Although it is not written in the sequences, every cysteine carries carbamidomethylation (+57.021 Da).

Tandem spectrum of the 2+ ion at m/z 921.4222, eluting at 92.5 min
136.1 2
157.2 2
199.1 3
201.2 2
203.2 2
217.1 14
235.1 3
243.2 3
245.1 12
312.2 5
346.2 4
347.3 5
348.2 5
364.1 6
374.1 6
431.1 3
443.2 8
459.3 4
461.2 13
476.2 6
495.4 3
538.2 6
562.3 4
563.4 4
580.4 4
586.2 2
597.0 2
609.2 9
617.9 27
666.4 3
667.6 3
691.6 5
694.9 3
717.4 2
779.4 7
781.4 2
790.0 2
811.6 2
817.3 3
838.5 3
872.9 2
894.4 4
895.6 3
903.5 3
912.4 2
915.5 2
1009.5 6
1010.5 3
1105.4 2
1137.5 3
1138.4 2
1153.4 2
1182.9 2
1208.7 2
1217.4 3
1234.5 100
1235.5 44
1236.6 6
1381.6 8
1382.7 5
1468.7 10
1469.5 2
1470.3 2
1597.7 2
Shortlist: {"MLESFPQDDLQEFSR": "confident, 99%"}
Mods: none | Error: -0.2 ppm | Cleavages seen: 10 of 14 | From protein: Apolipoprotein B-100 (apoba, A0A8N7T7N7) | Location: 4124-4138 | Taxon: Danio rerio | Neutral mass: 1840.830 Da | Order taken from the database: M1-L2, E12-R15
Assigned peaks:
| m/z | ion |
|---|---|
| 1234.5 | y(10) |
| 1235.5 | y(10) iso1 |
| 617.9 | y(10) 2+ |
| 217.1 | a(2) |
| 461.2 | b(4) |
| 245.1 | b(2) |
| 1468.7 | y(12) |
| 609.2 | y(10)-H2O 2+ or y(10)-NH3 2+ |
| 443.2 | b(4)-H2O |
| 1381.6 | y(11) |
| 779.4 | y(6) |
| 538.2 | y(4) |
| 374.1 | b(3) |
| 1009.5 | y(8) |
| 1382.7 | y(11) iso1 |
| 691.6 | y(11) 2+ |
| 346.2 | a(3) |
| 580.4 | a(5) |
| 894.4 | y(7) |
| 1137.5 | y(9) |
| 666.4 | y(5) |
| 1010.5 | y(8) iso1 |
| 157.2 | y(1)-H2O |
| 912.4 | p-H2O 2+ |
| 1138.4 | y(9) iso1 |
| 1469.5 | y(12) iso1 |
| 1597.7 | y(13) |

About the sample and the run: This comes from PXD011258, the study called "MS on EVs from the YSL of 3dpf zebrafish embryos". Material from Danio rerio was analysed. Conditions of this sample: material: extracellular vesicles. Enzyme used for proteolysis: trypsin. Acquired on LTQ Orbitrap with HCD. The fragment scans are low resolution (about ±0.5 m/z).